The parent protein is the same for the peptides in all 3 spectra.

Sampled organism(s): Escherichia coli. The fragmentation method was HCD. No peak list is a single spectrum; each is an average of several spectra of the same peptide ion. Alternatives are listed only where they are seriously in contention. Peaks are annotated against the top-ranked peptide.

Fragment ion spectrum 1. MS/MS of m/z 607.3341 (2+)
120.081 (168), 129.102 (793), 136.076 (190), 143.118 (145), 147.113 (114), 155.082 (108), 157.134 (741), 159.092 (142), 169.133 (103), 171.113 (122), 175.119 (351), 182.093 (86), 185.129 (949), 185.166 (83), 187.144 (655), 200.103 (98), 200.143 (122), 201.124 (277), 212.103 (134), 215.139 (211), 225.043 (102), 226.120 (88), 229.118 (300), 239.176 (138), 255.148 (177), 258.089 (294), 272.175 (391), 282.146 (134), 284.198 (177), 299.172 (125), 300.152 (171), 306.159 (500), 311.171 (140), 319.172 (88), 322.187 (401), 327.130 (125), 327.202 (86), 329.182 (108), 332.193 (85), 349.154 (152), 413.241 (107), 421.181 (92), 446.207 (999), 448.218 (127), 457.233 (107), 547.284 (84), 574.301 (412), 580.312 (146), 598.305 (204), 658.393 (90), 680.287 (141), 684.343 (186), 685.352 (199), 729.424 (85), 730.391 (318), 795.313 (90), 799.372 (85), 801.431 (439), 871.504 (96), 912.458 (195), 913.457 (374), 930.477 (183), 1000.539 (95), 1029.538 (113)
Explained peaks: 157.13: a2 | 171.11: y2-18 | 185.13: b2 | 282.15: internal-VEA-18 | 284.20: b3 | 300.15: internal-VEA | 349.15: y3 | 413.24: b4 | 446.21: y4 | 457.23: y9-17^2+ | 574.30: y5 | 730.39: y7 | 801.43: y8 | 912.46: y9-18 | 913.46: y9-17 | 930.48: y9 | 1029.54: y10
Sequences that fit: {"ALVEAGVKPC[+57.0215]GL": "99%"}

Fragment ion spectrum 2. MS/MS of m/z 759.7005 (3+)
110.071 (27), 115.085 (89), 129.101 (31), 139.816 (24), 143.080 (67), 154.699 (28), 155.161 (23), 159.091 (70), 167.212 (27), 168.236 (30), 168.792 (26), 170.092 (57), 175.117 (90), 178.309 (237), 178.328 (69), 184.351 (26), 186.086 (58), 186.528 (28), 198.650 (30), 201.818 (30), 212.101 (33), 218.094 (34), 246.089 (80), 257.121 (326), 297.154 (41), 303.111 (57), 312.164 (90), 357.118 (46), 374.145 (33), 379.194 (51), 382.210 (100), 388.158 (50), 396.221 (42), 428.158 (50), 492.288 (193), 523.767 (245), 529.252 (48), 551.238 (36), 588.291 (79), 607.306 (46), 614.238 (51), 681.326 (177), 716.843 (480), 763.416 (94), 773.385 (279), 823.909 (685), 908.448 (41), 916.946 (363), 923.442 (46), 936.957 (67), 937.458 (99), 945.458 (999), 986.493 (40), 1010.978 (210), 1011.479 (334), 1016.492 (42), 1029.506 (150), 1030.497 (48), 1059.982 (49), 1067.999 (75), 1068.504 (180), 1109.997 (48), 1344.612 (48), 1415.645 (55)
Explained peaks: 115.09: a2 | 143.08: b2 | 159.09: immonium W | 175.12: y1 | 186.09: internal-AN | 218.09: internal-NM-28 | 246.09: internal-NM | 257.12: b3 | 303.11: internal-NMG | 374.15: internal-ANMG | 382.21: y6^2+ | 388.16: b4 | 428.16: b5-17 | 492.29: y4 | 523.77: y9^2+ | 588.29: y10^2+ | 614.24: b6-17 | 681.33: y11^2+ | 716.84: y12^2+ | 763.42: y6 | 773.39: y13^2+ | 823.91: y14^2+ | 916.95: y15^2+ | 945.46: y16^2+ | 1010.98: y17^2+ | 1011.48: y17^2+ iso1 | 1029.51: y9-17 | 1030.50: y9-17 iso1 | 1068.00: y18^2+ | 1068.50: y18^2+ iso1 | 1344.61: y11-17 | 1415.65: y12-17
Sequences that fit: {"AANMGWTIAWEPADRDFIGR": "99%"}

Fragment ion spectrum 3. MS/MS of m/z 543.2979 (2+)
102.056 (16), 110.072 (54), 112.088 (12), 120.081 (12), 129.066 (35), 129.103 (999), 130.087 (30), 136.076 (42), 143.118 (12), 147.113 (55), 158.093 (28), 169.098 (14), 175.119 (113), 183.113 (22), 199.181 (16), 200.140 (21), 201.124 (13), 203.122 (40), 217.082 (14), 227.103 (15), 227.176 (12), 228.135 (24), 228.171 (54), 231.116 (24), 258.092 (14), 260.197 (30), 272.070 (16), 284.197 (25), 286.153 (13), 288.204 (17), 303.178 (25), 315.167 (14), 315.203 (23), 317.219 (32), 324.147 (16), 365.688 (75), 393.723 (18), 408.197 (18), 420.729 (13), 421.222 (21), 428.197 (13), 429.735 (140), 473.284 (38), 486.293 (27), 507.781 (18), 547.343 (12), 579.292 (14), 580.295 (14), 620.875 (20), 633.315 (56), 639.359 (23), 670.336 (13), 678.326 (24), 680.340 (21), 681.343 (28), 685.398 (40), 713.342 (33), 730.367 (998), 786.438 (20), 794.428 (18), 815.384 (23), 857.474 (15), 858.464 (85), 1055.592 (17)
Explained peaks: 112.09: immonium R-17 | 129.07: b2 | 158.09: y1-17 | 175.12: y1 | 200.14: a3 | 228.14: b3 | 228.17: internal-VK | 258.09: internal-PC[+57.0215] | 286.15: y3-17 | 303.18: y3 | 365.69: y7^2+ | 421.22: y8-17^2+ | 428.20: internal-PC[+57.0215]GL | 429.74: y8^2+ | 473.28: y5 | 507.78: y10^2+ | 633.32: y6 | 670.34: b7 | 713.34: y7-17 | 730.37: y7 | 858.46: y8
Sequences that fit: {"AGVKPC[+57.0215]GLGAR": "99%"}

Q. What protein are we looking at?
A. Aminomethyltransferase (gcvT, P27248).

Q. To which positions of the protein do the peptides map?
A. ALVEAGVKPCGL (210-221), AGVKPCGLGAR (214-224), AANMGWTIAWEPADRDFIGR (248-267).

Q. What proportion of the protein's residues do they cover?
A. 10% of the protein: 35 of 364 residues.